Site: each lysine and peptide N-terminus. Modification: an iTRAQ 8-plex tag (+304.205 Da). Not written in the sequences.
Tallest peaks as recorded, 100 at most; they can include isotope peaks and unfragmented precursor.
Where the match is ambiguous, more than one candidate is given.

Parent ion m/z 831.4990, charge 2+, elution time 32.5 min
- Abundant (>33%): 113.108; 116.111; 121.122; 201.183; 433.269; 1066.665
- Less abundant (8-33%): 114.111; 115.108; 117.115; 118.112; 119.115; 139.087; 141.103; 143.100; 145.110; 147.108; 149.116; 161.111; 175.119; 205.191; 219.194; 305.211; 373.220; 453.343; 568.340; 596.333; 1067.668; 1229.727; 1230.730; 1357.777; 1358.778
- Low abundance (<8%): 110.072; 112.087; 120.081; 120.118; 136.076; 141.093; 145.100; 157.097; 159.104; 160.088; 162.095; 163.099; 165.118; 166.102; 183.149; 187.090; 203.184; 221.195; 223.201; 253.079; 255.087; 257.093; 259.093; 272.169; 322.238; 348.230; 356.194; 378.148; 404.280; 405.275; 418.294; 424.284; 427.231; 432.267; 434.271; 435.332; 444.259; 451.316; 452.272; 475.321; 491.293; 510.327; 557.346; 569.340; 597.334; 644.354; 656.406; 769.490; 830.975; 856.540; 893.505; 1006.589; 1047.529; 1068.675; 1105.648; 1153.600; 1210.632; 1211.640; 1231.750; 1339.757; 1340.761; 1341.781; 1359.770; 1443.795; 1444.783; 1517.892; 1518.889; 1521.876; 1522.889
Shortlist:
  QYPISLVLAPTR, 99%
Elemental formula: C70[13C]7H128N19[15N]O20
Calculated monoisotopic mass: 1660.9819 Da
Bonds covered: 9 of 11
Peak annotations:
175.12  y(1)+
373.22  y(3)+
444.26  y(4)+
557.35  y(5)+
656.41  y(6)+
769.49  y(7)+
856.54  y(8)+
1066.67  y(10)+
1229.73  y(11)+
433.27  b(1)+
596.33  b(2)+
893.51  b(5)+
1006.59  b(6)+
1105.65  b(7)+
356.19  y(3)-NH3+
427.23  y(4)-NH3+
405.28  a(1)+
568.34  a(2)+
510.33  int. PISLV
112.09  R-NH3 immonium
136.08  Y immonium
305.21  tag ion
113.11  reporter ion
114.11  reporter ion
115.11  reporter ion
116.11  reporter ion
117.12  reporter ion
118.11  reporter ion
119.12  reporter ion
120.12  reporter ion
121.12  reporter ion
434.27  b(1)+ isotope
569.34  a(2)+ isotope
597.33  b(2)+ isotope
1067.67  y(10)+ isotope
1068.68  y(10)+ 2nd isotope
1230.73  y(11)+ isotope

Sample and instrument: In terms of species, the sample is from Acanthochromis polyacanthus. Sample details: material: whole brain; time: juvenile, 5 weeks old; extract: protein, tryptic peptides, SCX fractionated; mixed channels: control and elevated CO2 (short-term, long-term, inter-generational) for sensitive and tolerant parental phenotypes. The enzyme used for digestion was trypsin. The experiment used Q Exactive HF as its mass spectrometer.